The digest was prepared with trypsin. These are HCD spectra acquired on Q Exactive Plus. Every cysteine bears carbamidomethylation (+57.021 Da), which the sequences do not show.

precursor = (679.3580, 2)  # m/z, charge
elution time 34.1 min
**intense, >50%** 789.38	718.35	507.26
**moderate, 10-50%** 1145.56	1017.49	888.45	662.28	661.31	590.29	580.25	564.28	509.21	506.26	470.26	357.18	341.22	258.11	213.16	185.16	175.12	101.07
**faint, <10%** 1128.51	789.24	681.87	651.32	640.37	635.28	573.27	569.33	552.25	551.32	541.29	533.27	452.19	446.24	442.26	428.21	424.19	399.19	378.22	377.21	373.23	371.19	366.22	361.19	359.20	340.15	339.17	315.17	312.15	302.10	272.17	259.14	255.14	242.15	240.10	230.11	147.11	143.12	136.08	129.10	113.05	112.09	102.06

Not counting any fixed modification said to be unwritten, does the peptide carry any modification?
No, nothing to report.

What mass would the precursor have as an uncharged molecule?
1356.701 Da, found by subtracting 1.00728 from the m/z and multiplying the difference by 2.

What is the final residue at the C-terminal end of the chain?
Arginine, i.e. R.

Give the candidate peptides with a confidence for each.
VIQEVAGAGSSSPR
Est. probability: 99%
Other possibilities: none

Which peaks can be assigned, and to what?
101.07 [immonium Q], 102.06 [immonium E], 112.09 [immonium R-NH3], 175.12 [y1], 185.16 [a2], 213.16 [b2], 230.11 [internal QE-CO], 240.10 [internal QE-H2O], 242.15 [internal IQ], 255.14 [y2-NH3], 258.11 [internal QE], 272.17 [y2], 339.17 [internal QEV-H2O], 341.22 [b3], 357.18 [internal QEV], 359.20 [y3], 371.19 [internal IQE], 428.21 [internal QEVA], 442.26 [a4], 446.24 [y4], 470.26 [b4], 533.27 [y5], 551.32 [b5-H2O], 564.28 [y12-H2O²⁺], 569.33 [b5], 573.27 [y12²⁺], 590.29 [y6], 640.37 [b6], 718.35 [y8], 789.38 [y9], 888.45 [y10], 1017.49 [y11], 1145.56 [y12]

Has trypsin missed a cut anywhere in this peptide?
Missed sites: 0.

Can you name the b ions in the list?
b2, b3, b4, b5 and b6.

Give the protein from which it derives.
Quinolinate synthase, chloroplastic (AXG93_4201s1560, A0A176WBN5), residues 245 to 258; the same sequence is also encoded elsewhere (other genes: 1).

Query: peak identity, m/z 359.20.
m/z 359.20 is assigned as y3, that is, the last 3 residues (SPR), charge 1+.